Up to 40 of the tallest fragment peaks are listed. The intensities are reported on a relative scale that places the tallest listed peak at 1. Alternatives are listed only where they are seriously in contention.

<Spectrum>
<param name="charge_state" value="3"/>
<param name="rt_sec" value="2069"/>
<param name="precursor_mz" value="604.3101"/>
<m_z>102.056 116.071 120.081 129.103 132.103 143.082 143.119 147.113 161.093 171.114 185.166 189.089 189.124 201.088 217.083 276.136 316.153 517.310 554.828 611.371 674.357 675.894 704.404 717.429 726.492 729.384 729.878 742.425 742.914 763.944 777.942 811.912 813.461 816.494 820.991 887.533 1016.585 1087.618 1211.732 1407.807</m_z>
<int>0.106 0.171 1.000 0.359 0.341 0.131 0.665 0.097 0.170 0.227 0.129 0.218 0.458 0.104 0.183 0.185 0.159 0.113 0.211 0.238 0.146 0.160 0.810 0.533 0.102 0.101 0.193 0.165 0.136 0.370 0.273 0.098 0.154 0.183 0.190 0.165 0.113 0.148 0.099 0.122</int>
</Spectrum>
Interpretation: STFQEMAEAVISGNAKK - 99%
PTMs: none; From protein: Cobalamin (Vitamin B12)-binding domain protein (DEACI_2060, A0A8S0WNL6); Species: Acididesulfobacillus acetoxydans; Measured neutral mass: 1809.908 Da; Order not shown by the fragments: S1-T2, F3-Q4, E5-M6, I11-S12, G13-K16
Explained peaks: 120.08 (Imm-F), 717.43 (y7), 129.10 (y1-H2O), 189.09 (b2), 729.88 (y14-NH3²⁺), 816.49 (y8), 161.09 (a2), 887.53 (y9), 1087.62 (y11), 674.36 (y13²⁺), 1016.59 (y10), 517.31 (y5), 102.06 (Imm-E), 729.38 (y14-H2O²⁺), 811.91 (y15²⁺), 147.11 (y1)

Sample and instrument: Derived from Acididesulfobacillus acetoxydans. The sample: strain: DSM 29876; material: cells; medium: anoxic basal medium with glycerol and yeast extract; time: mid-exponential phase; treatment: sulfate as electron acceptor (20 mM sulfate). Enzyme: trypsin. Mass spectrometer Orbitrap Exploris 480, fragmentation HCD.